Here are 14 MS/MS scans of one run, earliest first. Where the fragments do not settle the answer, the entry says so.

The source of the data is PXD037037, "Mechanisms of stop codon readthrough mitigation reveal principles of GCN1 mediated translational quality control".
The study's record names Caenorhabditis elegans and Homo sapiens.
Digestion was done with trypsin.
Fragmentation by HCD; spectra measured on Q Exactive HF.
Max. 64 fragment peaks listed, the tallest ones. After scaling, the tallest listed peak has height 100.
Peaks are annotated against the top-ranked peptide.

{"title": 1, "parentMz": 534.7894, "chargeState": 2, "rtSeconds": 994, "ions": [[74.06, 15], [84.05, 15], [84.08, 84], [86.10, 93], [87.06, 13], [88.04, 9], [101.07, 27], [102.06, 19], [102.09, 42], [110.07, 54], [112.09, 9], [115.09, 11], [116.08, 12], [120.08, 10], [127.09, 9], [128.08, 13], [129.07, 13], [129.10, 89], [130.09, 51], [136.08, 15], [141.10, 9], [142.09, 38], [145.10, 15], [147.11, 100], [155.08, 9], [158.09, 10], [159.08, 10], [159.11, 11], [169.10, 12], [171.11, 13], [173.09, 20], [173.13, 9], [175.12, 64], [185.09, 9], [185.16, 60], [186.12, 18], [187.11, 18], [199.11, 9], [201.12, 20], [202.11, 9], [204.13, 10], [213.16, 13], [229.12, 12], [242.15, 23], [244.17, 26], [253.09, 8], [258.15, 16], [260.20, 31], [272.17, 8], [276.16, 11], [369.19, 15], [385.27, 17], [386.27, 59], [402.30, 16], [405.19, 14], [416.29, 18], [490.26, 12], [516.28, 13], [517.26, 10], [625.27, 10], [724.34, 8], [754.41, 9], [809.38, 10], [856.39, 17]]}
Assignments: no assignments
Candidates, best first: no peptide assigned

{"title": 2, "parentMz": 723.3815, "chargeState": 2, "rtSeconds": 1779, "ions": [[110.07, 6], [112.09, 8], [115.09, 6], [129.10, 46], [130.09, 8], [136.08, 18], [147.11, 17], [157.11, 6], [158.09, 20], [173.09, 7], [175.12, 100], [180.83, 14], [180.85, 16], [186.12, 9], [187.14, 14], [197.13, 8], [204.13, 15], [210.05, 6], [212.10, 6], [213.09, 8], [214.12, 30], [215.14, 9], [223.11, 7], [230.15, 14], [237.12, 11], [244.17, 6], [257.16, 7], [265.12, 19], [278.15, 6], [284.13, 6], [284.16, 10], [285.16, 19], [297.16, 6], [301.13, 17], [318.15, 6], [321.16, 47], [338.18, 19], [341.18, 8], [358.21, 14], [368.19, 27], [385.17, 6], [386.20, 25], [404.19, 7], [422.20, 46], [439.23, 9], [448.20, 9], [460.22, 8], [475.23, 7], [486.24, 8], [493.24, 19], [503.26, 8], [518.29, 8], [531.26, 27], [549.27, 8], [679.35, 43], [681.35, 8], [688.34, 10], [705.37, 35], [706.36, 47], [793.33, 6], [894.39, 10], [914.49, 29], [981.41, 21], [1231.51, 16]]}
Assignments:
* 147.11 = y(1) +K
* 204.13 = y(2) +G
* 518.29 = y(6)
* 914.49 = y(10)
* 129.10 = y(1)-H2O
* 130.09 = y(1)-NH3
* 186.12 = y(2)-H2O
* 213.09 = b(2)-H2O
* 284.13 = b(3)-H2O
* 385.17 = b(4)-H2O
Candidates, best first: {"ETATKPEAVGTGVGK picked at isotope +1": "fair"}

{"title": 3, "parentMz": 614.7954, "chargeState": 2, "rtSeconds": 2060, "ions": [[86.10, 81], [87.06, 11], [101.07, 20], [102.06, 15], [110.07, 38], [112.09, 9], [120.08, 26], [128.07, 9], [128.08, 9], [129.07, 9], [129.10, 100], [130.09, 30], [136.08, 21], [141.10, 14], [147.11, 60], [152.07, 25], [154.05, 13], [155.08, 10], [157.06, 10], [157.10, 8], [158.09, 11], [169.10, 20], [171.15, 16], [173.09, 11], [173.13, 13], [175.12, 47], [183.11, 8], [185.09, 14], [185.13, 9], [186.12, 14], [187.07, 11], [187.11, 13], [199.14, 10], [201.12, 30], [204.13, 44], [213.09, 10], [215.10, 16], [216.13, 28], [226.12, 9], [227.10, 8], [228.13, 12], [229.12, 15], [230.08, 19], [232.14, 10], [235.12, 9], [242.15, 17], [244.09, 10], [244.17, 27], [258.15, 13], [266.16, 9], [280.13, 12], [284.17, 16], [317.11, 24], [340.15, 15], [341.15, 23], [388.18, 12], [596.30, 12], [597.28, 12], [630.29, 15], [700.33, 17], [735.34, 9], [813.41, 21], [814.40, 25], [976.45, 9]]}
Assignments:
* 147.11 = y(1) +K
* 284.17 = y(2) +H
* 700.33 = y(6)
* 813.41 = y(7) +L
* 317.11 = b(3) +SN[+0.9840]N
* 129.10 = y(1)-H2O
* 130.09 = y(1)-NH3
* 266.16 = y(2)-H2O
* 86.10 = imm L/I
* 87.06 = imm N
* 102.06 = imm E
* 110.07 = imm H
Candidates, best first: {"SN[+0.9840]NVLDETAHK": "fair", "SNN[+0.9840]VLDETAHK": "speculative"}
The peaks do not settle the modification site.
Protein match: Nicotinic receptor-associated protein 4 (nra-4, H2KYE0)

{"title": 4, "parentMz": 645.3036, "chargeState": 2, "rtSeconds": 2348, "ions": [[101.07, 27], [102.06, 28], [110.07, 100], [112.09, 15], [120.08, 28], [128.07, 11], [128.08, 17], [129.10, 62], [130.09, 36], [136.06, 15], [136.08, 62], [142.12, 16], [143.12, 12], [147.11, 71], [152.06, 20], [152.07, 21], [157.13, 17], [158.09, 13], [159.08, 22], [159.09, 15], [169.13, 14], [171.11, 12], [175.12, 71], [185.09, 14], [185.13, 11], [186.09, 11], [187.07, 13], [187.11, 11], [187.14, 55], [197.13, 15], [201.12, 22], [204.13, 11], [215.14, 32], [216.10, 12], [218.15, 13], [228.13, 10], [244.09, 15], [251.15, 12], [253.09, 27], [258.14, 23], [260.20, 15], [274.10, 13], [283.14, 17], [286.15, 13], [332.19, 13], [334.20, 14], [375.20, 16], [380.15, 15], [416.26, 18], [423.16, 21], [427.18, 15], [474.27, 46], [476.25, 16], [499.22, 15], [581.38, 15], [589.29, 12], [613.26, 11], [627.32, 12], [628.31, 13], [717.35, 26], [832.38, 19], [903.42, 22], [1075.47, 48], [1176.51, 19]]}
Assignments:
* 375.20 = y(3) +REA
* 474.27 = y(4) +V
* 589.29 = y(5) +D
* 717.35 = y(6) +Q
* 832.38 = y(7) +D
* 903.42 = y(8) +A
* 1075.47 = y(10) +GD
* 1176.51 = y(11) +T
* 215.14 = b(2) +LT
* 197.13 = b(2)-H2O
* 187.14 = a(2)
* 244.09 = GDA internal
* 274.10 = TGD internal
* 101.07 = imm Q
* 102.06 = imm E
* 112.09 = imm R-NH3
Candidates, best first: {"LTGDADQDVREA": "firm"}
Bonds covered: 8 of 11; Protein match: Zygote defective protein 9 (zyg-9, G5EEM5); Specificity: one end was not made by the enzyme; Stretches of unproven order: G3-D4, R10-A12

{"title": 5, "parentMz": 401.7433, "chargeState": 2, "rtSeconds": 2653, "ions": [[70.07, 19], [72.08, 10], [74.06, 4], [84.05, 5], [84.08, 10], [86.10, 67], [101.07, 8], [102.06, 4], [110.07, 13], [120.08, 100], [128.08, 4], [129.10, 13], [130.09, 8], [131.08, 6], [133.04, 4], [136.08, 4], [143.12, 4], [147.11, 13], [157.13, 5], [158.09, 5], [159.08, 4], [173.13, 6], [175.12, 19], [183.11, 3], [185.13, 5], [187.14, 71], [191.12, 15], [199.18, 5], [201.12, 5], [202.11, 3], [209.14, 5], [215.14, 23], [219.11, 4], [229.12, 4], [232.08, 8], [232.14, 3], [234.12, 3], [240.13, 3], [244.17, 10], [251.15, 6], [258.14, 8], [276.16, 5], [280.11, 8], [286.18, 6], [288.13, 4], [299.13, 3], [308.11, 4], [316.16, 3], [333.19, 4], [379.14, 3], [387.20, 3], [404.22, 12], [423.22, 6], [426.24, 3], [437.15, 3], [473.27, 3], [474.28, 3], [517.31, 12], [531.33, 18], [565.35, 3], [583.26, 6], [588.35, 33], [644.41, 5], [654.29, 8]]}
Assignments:
* 175.12 = y(1) +R
* 333.19 = y(3) +GT
* 404.22 = y(4) +A
* 517.31 = y(5) +L
* 588.35 = y(6) +A
* 215.14 = b(2) +TL
* 286.18 = b(3) +A
* 158.09 = y(1)-NH3
* 316.16 = y(3)-NH3
* 387.20 = y(4)-NH3
* 74.06 = a(1)
* 187.14 = a(2)
* 86.10 = imm L/I
Candidates, best first: {"TLALAGTR": "firm"}
Bonds covered: 5 of 7; Protein match: Vitellogenin-6 (vit-6, P18948); Specificity: one end was not made by the enzyme; Stretches of unproven order: T1-L2, G6-T7

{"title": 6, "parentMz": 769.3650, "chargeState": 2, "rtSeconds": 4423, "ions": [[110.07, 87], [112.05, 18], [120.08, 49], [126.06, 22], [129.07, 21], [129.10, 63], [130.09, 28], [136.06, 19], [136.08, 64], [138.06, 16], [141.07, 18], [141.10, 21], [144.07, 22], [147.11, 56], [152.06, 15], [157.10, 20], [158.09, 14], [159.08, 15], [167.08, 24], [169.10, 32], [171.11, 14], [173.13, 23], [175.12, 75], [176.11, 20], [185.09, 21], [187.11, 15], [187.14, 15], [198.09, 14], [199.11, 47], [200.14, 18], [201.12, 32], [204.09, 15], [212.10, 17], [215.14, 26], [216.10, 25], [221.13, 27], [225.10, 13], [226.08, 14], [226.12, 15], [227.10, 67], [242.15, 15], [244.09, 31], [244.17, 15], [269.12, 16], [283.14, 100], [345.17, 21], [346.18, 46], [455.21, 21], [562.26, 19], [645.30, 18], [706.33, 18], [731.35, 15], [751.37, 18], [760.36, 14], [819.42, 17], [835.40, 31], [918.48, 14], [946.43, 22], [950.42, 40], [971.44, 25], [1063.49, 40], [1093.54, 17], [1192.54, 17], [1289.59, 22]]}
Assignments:
* 175.12 = y(1) +R
* 562.26 = y(5)
* 835.40 = y(8) +TTA
* 950.42 = y(9) +D
* 1063.49 = y(10) +L
* 1289.59 = y(12) +PE
* 645.30 = y(12)++
* 1192.54 = b(11)
* 158.09 = y(1)-NH3
* 221.13 = a(2)
* 760.36 = precursor-H2O++
* 455.21 = PELD internal
* 120.08 = imm F
Candidates, best first: {"FTPELDTTATN[+0.9840]GNR": "firm"}
Bonds covered: 7 of 13; Protein match: REST corepressor rcor-1 (rcor-1, Q95Y41); Stretches of unproven order: F1-T2, P3-E4, T7-A9, T10-N11, G12-N13

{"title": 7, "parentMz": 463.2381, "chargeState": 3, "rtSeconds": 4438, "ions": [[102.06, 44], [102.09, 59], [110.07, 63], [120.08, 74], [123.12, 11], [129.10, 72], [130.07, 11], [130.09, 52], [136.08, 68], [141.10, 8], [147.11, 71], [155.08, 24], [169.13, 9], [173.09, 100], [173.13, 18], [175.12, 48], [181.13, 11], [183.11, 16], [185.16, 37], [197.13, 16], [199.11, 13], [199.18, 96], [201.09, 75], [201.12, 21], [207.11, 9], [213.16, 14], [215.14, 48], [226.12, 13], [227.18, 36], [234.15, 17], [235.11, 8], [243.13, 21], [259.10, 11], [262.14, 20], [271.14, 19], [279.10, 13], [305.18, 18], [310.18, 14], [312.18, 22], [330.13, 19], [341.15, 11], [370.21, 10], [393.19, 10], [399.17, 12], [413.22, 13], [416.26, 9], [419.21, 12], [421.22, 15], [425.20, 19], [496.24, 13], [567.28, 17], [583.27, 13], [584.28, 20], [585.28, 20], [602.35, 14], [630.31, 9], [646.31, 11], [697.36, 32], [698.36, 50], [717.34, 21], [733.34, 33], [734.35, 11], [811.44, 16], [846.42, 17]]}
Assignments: no assignments
Candidates, best first: not identified

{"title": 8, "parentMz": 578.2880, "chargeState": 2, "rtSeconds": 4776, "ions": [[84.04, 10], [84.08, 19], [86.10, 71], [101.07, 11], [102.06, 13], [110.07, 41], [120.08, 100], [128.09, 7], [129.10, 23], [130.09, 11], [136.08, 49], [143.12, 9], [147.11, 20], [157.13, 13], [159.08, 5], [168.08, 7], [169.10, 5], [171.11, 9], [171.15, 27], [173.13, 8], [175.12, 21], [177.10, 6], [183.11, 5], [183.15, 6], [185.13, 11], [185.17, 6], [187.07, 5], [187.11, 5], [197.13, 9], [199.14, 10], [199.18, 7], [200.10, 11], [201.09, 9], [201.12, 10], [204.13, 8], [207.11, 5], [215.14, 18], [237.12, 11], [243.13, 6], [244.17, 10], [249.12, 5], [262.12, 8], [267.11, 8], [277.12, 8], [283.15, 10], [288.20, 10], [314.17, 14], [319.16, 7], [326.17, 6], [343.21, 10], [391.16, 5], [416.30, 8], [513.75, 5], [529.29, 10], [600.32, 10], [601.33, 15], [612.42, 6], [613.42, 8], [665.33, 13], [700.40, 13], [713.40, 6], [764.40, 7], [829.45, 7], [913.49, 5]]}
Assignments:
* 175.12 = y(1) +R
* 288.20 = y(2) +I
* 665.33 = y(5) +TEM[+15.9949]
* 764.40 = y(6) +V
* 262.12 = b(3) +GGF
* 391.16 = b(4) +E
* 601.33 = y(5)-CH4SO
* 700.40 = y(6)-CH4SO
* 829.45 = y(7)-CH4SO
* 84.04 = imm E-H2O
* 86.10 = imm L/I
* 102.06 = imm E
* 120.08 = imm F
Candidates, best first: {"GGFEVTEM[+15.9949]IR picked at isotope +1": "tentative"}

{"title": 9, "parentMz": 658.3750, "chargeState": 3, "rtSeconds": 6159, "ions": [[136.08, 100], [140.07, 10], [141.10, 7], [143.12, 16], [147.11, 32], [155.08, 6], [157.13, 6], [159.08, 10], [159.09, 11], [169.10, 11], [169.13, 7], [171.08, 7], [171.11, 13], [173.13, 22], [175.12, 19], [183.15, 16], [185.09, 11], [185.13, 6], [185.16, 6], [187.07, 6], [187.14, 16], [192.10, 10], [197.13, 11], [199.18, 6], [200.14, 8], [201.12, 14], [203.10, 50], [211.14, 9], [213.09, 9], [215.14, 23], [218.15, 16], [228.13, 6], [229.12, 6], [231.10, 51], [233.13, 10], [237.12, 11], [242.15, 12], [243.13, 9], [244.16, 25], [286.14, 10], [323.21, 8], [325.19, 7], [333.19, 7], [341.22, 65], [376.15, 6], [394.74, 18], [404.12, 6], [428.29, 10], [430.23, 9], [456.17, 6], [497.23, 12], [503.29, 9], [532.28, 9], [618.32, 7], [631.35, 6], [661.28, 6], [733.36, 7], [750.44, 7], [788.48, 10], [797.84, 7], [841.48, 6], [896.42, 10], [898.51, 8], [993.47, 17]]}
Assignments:
* 147.11 = y(1) +K
* 244.16 = y(2) +P
* 341.22 = y(3) +P
* 171.11 = y(3)++
* 750.44 = y(13)++
* 231.10 = b(2) +TE
* 323.21 = y(3)-H2O
* 213.09 = b(2)-H2O
* 203.10 = a(2)
Candidates, best first: {"TEIEGLQVHFLHVKPPK picked at isotope +1": "fair"}

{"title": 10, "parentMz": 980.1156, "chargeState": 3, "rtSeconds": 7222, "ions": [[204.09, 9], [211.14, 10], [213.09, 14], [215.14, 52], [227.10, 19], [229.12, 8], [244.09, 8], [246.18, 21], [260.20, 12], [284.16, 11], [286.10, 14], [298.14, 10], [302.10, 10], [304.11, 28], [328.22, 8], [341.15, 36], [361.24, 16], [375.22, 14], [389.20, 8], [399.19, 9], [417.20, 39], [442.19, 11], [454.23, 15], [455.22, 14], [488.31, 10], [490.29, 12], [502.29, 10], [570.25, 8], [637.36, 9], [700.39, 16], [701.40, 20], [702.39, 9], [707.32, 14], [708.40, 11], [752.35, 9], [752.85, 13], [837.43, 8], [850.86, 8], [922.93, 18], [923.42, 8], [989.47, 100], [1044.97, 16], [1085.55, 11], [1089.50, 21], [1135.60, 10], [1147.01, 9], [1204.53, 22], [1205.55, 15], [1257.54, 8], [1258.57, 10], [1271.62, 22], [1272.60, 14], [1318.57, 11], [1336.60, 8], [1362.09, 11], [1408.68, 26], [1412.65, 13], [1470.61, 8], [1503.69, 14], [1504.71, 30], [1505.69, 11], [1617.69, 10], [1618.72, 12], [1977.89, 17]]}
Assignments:
* 260.20 = y(2) +LK
* 361.24 = y(3) +T
* 490.29 = y(4) +E
* 637.36 = y(5) +F
* 708.40 = y(6) +A
* 837.43 = y(7) +E
* 1085.55 = y(9) +TF
* 1271.62 = y(11) +GE
* 1408.68 = y(12) +H
* 1977.89 = y(17)
* 989.47 = y(17)++
* 1089.50 = y(19)++ +AE
* 1147.01 = y(20)++ +D
* 1204.53 = y(21)++ +D
* 1318.57 = y(23)++ +DI
* 1362.09 = y(24)++ +S
* 215.14 = b(2) +IT
* 417.20 = b(4) +SD
* 1044.97 = y(18)-H2O++
* 284.16 = b(3)-H2O
* 399.19 = b(4)-H2O
* 389.20 = a(4)
* 227.10 = EP internal
* 229.12 = DI internal
* 286.10 = TSD-H2O internal
* 298.14 = AEP internal
* 302.10 = DDA internal
* 304.11 = TSD internal
* 570.25 = PSEQQ internal
Candidates, best first: {"ITSDIDDAEPSEQQHGETFEAFETLK picked at isotope +1": "firm"}
Bonds covered: 16 of 25; Protein match: SEC7 domain-containing protein (agef-1, G5EFH7); Stretches of unproven order: I1-T2, A8-E9, P10-Q14, G16-E17, T18-F19, L25-K26

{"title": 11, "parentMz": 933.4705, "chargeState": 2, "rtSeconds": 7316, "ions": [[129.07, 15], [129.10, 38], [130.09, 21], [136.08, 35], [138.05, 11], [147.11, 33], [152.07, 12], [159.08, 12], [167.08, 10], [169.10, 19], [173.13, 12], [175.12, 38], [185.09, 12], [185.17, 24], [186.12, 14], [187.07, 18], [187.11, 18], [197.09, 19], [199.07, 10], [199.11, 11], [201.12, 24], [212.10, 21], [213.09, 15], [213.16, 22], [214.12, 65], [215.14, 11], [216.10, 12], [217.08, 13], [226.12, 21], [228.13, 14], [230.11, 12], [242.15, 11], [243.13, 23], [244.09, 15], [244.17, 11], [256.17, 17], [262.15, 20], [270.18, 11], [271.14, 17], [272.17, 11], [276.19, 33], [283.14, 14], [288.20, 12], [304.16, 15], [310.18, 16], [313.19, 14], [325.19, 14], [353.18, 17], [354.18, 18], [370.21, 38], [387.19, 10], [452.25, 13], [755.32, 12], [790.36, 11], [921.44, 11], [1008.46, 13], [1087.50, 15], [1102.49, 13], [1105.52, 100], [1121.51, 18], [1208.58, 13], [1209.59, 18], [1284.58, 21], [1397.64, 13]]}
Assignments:
* 147.11 = y(1) +K
* 1008.46 = y(9)
* 1121.51 = y(10) +P[+15.9949]
* 1284.58 = y(11) +Y
* 1397.64 = y(12) +L
* 214.12 = b(2) +VN
* 313.19 = b(3) +V
* 370.21 = b(4) +G
* 129.10 = y(1)-H2O
* 130.09 = y(1)-NH3
* 197.09 = b(2)-NH3
* 353.18 = b(4)-NH3
* 452.25 = b(5)-NH3
* 186.12 = a(2)
* 256.17 = VGV internal
* 270.18 = GVL internal
* 271.14 = NVG internal
* 136.08 = imm Y
Candidates, best first: {"VNVGVLYP[+15.9949]PNTDTEGFK": "speculative"}

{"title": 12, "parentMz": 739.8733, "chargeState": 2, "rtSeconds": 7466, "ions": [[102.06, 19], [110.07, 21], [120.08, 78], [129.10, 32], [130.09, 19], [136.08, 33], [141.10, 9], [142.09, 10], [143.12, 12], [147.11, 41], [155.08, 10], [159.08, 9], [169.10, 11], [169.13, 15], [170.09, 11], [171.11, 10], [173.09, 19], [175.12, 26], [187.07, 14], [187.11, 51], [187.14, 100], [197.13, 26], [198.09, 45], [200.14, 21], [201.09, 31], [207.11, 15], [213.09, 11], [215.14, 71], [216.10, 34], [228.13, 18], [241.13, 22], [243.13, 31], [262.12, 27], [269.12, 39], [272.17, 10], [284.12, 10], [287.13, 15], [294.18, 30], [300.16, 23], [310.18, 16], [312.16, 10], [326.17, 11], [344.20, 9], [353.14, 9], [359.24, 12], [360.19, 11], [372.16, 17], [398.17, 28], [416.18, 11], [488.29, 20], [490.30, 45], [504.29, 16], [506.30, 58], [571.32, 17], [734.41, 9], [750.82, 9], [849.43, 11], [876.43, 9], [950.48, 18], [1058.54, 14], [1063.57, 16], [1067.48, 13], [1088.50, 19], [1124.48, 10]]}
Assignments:
* 147.11 = y(1) +K
* 294.18 = y(2) +F
* 506.30 = y(4) +P[+15.9949]V
* 734.41 = y(6) +ID
* 849.43 = y(7) +D
* 950.48 = y(8) +T
* 1063.57 = y(9) +L
* 216.10 = b(3) +GGT
* 287.13 = b(4) +A
* 416.18 = b(5) +E
* 129.10 = y(1)-H2O
* 130.09 = y(1)-NH3
* 488.29 = y(4)-H2O
* 198.09 = b(3)-H2O
* 269.12 = b(4)-H2O
* 398.17 = b(5)-H2O
* 360.19 = P[+15.9949]VF internal
* 102.06 = imm E
* 120.08 = imm F
Candidates, best first: {"GGTAELTDIDP[+15.9949]VFK": "fair"}

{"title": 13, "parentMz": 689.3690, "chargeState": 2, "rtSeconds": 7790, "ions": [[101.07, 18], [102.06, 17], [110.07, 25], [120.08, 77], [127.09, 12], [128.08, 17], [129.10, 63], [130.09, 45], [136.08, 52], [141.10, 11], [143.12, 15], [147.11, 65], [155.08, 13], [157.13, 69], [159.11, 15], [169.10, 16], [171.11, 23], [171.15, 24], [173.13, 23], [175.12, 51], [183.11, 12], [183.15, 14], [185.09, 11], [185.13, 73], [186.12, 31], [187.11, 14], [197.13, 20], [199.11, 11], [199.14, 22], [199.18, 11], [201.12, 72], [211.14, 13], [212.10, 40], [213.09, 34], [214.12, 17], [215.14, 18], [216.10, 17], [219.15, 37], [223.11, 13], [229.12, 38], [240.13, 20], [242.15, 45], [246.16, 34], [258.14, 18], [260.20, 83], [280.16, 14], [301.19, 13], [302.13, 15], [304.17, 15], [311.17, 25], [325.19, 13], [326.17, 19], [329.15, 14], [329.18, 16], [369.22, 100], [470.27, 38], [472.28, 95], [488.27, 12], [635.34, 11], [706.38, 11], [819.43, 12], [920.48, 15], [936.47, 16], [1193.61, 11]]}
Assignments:
* 147.11 = y(1) +K
* 260.20 = y(2) +L
* 488.27 = y(4) +P[+15.9949]D
* 635.34 = y(5) +F
* 706.38 = y(6) +A
* 936.47 = y(8) +TE
* 1193.61 = y(11) +GSL
* 185.13 = b(2) +LA
* 242.15 = b(3) +G
* 329.18 = b(4) +S
* 129.10 = y(1)-H2O
* 130.09 = y(1)-NH3
* 470.27 = y(4)-H2O
* 311.17 = b(4)-H2O
* 157.13 = a(2)
* 301.19 = a(4)
* 216.10 = AGS internal
* 240.13 = GSL-H2O internal
* 258.14 = GSL internal
* 302.13 = TEA internal
* 102.06 = imm E
* 120.08 = imm F
Candidates, best first: {"LAGSLTEAFP[+15.9949]DLK": "tentative"}

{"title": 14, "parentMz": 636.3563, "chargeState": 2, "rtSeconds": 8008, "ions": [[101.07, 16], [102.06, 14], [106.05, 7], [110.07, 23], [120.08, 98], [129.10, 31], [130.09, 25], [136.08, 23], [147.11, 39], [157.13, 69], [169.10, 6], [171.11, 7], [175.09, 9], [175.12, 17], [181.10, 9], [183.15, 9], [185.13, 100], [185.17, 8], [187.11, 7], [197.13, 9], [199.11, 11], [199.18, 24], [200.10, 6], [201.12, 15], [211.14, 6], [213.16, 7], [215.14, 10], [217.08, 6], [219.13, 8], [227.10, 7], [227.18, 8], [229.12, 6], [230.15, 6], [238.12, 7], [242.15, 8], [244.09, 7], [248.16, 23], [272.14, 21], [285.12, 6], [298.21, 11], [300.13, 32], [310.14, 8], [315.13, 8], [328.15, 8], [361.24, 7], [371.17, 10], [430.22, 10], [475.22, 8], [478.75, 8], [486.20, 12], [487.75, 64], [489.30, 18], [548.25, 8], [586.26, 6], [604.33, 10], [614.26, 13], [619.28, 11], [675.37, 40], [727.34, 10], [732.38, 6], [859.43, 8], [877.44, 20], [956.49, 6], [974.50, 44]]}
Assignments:
* 147.11 = y(1) +K
* 248.16 = y(2) +T
* 361.24 = y(3) +I
* 489.30 = y(5) +GA
* 604.33 = y(6) +D
* 675.37 = y(7) +A
* 877.44 = y(8) +W[+15.9949]
* 974.50 = y(9) +P
* 487.75 = y(9)++
* 185.13 = b(2) +AL
* 298.21 = b(3) +L
* 129.10 = y(1)-H2O
* 130.09 = y(1)-NH3
* 230.15 = y(2)-H2O
* 859.43 = y(8)-H2O
* 430.22 = y(8)-H2O++
* 956.49 = y(9)-H2O
* 478.75 = y(9)-H2O++
* 157.13 = a(2)
* 183.15 = LP-CO internal
* 197.13 = IT-H2O internal
* 199.18 = LL-CO internal
* 211.14 = LP internal
* 215.14 = IT internal
* 227.18 = LL internal
* 242.15 = GAI internal
* 244.09 = ADG internal
* 272.14 = PW[+15.9949]-CO internal
* 300.13 = PW[+15.9949] internal
* 315.13 = ADGA internal
* 371.17 = PW[+15.9949]A internal
* 486.20 = PW[+15.9949]AD internal
* 614.26 = PW[+15.9949]ADGA internal
Candidates, best first: {"ALLPW[+15.9949]ADGAITK": "fair"}